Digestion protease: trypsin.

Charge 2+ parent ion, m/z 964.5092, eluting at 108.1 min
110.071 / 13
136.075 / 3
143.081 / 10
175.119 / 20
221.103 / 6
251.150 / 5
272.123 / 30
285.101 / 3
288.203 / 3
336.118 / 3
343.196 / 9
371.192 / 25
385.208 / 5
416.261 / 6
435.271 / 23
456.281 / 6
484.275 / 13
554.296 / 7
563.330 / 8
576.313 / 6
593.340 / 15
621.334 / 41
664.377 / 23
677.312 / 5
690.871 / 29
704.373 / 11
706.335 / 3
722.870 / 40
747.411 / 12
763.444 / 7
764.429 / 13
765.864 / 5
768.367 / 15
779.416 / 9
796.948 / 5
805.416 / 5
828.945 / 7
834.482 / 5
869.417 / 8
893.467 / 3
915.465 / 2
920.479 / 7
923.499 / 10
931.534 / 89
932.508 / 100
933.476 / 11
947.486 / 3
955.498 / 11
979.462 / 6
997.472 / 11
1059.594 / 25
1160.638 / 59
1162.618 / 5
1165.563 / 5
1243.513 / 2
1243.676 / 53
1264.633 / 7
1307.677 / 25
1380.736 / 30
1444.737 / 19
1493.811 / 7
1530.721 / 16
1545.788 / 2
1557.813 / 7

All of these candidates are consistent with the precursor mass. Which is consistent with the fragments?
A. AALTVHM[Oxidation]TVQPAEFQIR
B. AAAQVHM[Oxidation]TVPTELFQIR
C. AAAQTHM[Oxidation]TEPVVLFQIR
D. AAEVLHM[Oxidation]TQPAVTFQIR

D: AAEVLHM[Oxidation]TQPAVTFQIR. Ion matches (b and y): 8 for A, 6 for B, 6 for C and 27 for D.

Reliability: confident, 99%
Interpreted peaks: immonium H = 110.071 | b2 = 143.081 | y1 = 175.119 | int(LH) = 251.150 | b3 = 272.123 | int(HM[Oxidation]) = 285.101 | y2 = 288.203 | a4 = 343.196 | b4 = 371.192 | y3 = 416.261 | a5 = 456.281 | b5 = 484.275 | y4 = 563.330 | a6 = 593.340 | b6 = 621.334 | y5 = 664.377 | y12-CH4SO++ = 690.871 | b7-CH4SO = 704.373 | y12++ = 722.870 | y13-CH4SO++ = 747.411 | y6 = 763.444 | b7 = 768.367 | y13++ = 779.416 | y14-CH4SO++ = 796.948 | b8-CH4SO = 805.416 | y14++ = 828.945 | y7 = 834.482 | b8 = 869.417 | y15++ = 893.467 | y16-NH3++ = 920.479 | y8 = 931.534 | parent-CH4SO++ = 932.508 | b9-CH4SO = 933.476 | parent-H2O++ = 955.498 | b9-H2O = 979.462 | b9 = 997.472 | y9 = 1059.594 | y10 = 1160.638 | b11 = 1165.563 | y11-CH4SO = 1243.676 | b12 = 1264.633 | y11 = 1307.677 | y12-CH4SO = 1380.736 | y12 = 1444.737 | y13-CH4SO = 1493.811 | y13 = 1557.813